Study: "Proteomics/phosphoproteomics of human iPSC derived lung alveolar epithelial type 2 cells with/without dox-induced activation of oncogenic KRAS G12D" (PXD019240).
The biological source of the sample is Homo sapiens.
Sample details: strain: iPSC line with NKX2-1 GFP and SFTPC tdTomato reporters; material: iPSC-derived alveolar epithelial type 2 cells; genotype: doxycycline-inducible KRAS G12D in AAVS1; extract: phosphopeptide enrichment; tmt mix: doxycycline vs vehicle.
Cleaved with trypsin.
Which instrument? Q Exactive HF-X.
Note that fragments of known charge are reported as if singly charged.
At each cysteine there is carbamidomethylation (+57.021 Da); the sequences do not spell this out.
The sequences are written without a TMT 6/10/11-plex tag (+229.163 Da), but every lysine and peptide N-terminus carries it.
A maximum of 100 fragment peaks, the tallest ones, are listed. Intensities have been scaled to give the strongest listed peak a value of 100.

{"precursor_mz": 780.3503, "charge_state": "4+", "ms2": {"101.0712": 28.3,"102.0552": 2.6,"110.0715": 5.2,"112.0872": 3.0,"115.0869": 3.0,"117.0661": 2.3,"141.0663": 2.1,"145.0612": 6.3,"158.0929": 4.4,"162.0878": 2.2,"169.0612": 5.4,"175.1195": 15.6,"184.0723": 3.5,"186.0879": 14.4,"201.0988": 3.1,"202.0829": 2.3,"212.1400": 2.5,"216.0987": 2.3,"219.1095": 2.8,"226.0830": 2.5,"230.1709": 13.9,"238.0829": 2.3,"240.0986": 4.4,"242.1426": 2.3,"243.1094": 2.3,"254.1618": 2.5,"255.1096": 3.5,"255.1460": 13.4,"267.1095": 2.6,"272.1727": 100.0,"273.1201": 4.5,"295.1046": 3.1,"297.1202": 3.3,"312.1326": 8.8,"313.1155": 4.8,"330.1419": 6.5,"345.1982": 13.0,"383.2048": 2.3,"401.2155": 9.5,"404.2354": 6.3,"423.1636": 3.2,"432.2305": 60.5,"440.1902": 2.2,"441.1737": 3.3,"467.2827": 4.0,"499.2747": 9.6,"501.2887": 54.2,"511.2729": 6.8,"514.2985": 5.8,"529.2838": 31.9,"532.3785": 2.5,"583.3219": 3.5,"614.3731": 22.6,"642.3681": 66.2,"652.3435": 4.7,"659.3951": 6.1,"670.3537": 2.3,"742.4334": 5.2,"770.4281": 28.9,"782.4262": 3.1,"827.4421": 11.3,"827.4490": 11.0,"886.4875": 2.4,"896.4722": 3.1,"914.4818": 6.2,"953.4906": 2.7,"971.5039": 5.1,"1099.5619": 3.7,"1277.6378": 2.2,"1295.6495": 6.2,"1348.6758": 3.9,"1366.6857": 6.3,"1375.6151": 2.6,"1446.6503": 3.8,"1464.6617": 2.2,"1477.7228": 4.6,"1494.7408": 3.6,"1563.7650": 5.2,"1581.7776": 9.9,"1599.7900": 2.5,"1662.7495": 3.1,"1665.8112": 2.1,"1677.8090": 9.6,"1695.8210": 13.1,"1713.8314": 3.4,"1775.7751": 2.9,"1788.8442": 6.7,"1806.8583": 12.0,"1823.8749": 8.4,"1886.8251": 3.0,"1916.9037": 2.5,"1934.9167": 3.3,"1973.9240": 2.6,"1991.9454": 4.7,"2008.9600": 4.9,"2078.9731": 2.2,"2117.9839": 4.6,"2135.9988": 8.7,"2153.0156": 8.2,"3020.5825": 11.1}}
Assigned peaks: 101.0712 is immonium Q; 102.0552 is immonium E; 112.0872 is immonium R-NH3; 117.0661 is int. GS-CO; 145.0612 is int. GS; 158.0929 is y(1)-NH3; 175.1195 is y(1); 184.0723 is int. NS-H2O; 186.0879 is int. QG; 202.0829 is int. NS; 216.0987 is int. SQ; 230.1709 is cleaved tag; 243.1094 is int. QN; 254.1618 is y(2)-H2O; 255.1096 is int. QGS-H2O; 255.1460 is y(2)-NH3; 272.1727 is y(2); 273.1201 is int. QGS; 312.1326 is int. QNS-H2O; 330.1419 is int. QNS; 345.1982 is b(1); 383.2048 is y(3)-H2O; 401.2155 is y(3); 404.2354 is a(2); 432.2305 is b(2); 501.2887 is a(3); 511.2729 is b(3)-H2O; 514.2985 is y(4); 529.2838 is b(3); 583.3219 is y(5)-H3PO4; 614.3731 is a(4); 642.3681 is b(4); 670.3537 is y(6)-H3PO4; 742.4334 is a(5); 770.4281 is b(5); 827.4490 is b(6); 886.4875 is a(7); 896.4722 is b(7)-H2O; 914.4818 is b(7); 953.4906 is b(8)-H2O; 971.5039 is b(8); 1099.5619 is b(9); 1464.6617 is y(13)-H3PO4
Proposed sequence: DSPLQGSGQQNSQAGQRNS(ph)TSS(ph)IEPR 35%; or DSPLQGSGQQNSQAGQRNST(ph)SS(ph)IEPR 30%; or DSPLQGSGQQNSQAGQRNS(ph)TS(ph)SIEPR 10%; or DSPLQGSGQQNSQAGQRNST(ph)S(ph)SIEPR 10%; or something unlisted 15%
Same sequence; the site is what is uncertain.
Measured neutral mass: 3117.372 Da